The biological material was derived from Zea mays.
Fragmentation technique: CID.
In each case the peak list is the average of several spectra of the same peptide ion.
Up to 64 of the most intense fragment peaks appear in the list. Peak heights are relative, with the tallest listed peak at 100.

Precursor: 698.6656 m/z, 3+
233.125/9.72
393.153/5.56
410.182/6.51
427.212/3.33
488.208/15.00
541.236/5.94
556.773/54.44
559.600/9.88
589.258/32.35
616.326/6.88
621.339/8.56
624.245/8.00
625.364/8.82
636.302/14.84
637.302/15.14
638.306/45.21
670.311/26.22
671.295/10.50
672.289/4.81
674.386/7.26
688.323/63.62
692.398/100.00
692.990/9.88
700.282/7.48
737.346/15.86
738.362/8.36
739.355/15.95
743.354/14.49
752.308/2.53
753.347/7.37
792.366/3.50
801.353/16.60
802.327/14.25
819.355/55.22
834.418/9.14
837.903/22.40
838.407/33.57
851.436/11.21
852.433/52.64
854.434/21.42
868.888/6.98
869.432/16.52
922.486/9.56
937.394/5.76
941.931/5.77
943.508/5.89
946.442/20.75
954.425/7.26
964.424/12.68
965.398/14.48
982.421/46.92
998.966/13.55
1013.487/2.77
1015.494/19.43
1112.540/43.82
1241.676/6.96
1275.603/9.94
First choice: PNFETVMYPYC[+57.0215]PPHITK
Probability: 99%
Modified residues: carbamidomethylation on C11 | Formula: C97H140N22O26S2 | Calculated monoisotopic mass: 2092.9751 Da | Backbone bonds with an ion: 10 of 16
Peak assignments:
- 692.398: y(6)
- 852.433: y(7)
- 1015.494: y(8)
- 1112.540: y(9)
- 556.773: y(9)^2
- 1275.603: y(10)
- 638.306: y(10)^2
- 753.347: y(12)^2
- 941.931: y(15)^2
- 998.966: y(16)^2
- 488.208: b(4)
- 589.258: b(5)
- 688.323: b(6)
- 819.355: b(7)
- 982.421: b(8)
- 674.386: y(6)-H2O
- 834.418: y(7)-H2O
- 670.311: b(6)-H2O
- 671.295: b(6)-NH3
- 801.353: b(7)-H2O
- 802.327: b(7)-NH3
- 964.424: b(8)-H2O
- 965.398: b(8)-NH3
- 954.425: a(8)
- 692.990: parent-NH3^3
- 752.308: internal-PYC[+57.0215]PPH
- 672.289: b(6)-NH3 13C